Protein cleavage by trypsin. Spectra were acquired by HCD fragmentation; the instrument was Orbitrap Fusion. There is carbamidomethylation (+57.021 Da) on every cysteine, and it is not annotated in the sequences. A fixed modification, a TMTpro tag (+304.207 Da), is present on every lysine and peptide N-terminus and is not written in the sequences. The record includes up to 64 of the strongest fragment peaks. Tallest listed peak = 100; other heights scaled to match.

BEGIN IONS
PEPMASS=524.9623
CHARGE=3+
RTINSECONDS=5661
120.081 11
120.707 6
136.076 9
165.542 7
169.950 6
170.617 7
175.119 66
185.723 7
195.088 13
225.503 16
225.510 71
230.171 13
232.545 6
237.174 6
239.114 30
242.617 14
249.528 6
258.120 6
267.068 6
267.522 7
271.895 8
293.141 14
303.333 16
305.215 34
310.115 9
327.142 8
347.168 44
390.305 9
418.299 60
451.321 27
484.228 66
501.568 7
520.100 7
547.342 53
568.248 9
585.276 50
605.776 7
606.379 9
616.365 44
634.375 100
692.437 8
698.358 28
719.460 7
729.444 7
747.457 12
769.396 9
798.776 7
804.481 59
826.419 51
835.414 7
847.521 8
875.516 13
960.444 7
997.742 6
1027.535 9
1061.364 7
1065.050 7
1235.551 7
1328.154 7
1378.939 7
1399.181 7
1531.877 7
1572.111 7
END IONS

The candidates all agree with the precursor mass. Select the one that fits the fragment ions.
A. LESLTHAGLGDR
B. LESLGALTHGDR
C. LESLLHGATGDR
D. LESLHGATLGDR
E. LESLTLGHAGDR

B, i.e. LESLGALTHGDR. Tally of matched b and y ions: 7 for A, 15 for B, 7 for C, 7 for D and 7 for E.

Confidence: almost certain, 99%
Peak annotations: b3+ = 634.375, y4+ = 484.228, y1+ = 175.119, b1+ = 418.299, b5+ = 804.481, b2+ = 547.342, y8+ = 826.419, y5+ = 585.276, y3+ = 347.168, b3-H2O+ = 616.365, cleaved tag = 305.215, internal-TH = 239.114, y6+ = 698.358, y5++ = 293.141, y4++ = 242.617, internal-HG = 195.088, b6+ = 875.516, b4+ = 747.457, a1+ = 390.305, y5-NH3+ = 568.248, y7+ = 769.396, internal-HGD = 310.115, a3+ = 606.379, a6+ = 847.521, a4+ = 719.460, b4-H2O+ = 729.444